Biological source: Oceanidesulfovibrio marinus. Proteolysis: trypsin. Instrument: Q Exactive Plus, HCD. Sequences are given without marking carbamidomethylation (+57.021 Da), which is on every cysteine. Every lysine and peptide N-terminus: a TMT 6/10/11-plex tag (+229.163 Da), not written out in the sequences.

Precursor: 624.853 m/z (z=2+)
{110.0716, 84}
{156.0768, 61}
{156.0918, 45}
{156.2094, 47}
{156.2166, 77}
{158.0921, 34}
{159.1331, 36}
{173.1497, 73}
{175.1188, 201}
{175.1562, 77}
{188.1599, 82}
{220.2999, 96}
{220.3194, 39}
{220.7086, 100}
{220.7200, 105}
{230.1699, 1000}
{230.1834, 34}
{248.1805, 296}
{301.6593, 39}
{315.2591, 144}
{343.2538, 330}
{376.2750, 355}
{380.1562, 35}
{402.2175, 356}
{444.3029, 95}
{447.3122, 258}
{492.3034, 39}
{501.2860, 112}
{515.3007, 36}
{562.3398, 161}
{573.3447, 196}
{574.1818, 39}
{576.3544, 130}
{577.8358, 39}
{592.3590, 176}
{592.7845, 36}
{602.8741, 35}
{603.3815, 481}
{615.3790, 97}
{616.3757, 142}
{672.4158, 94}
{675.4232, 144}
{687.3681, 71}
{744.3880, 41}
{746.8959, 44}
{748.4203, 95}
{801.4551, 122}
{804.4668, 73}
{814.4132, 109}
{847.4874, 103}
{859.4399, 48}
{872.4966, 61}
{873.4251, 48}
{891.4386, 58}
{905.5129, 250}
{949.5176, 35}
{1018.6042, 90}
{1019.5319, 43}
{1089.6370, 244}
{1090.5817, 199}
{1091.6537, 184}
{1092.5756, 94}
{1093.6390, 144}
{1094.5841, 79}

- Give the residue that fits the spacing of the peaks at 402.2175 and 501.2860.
  gap=99.0685; residue=valine (V); residue mass=99.0684

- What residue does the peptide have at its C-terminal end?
  K = lysine.

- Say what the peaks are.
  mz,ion
230.1699,whole tag
376.2750,y1
402.2175,b2
501.2860,b3
562.3398,y3
687.3681,b4
744.3880,b5
748.4203,y4
847.4874,y5
873.4251,b6

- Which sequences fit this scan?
    GDVWGEK 98%

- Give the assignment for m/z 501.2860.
  m/z: 501.2860 | Ion: b3 | Description: the first 3 residues (GDV), charge 1+

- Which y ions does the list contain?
  y1, y3, y4 and y5.

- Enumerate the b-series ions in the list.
  b2, b3, b4, b5 and b6.

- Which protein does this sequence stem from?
  WD40 repeat domain-containing protein (DQK91_09075, A0A6P1ZGB4), residues 303 to 309 (shared; other genes: 1).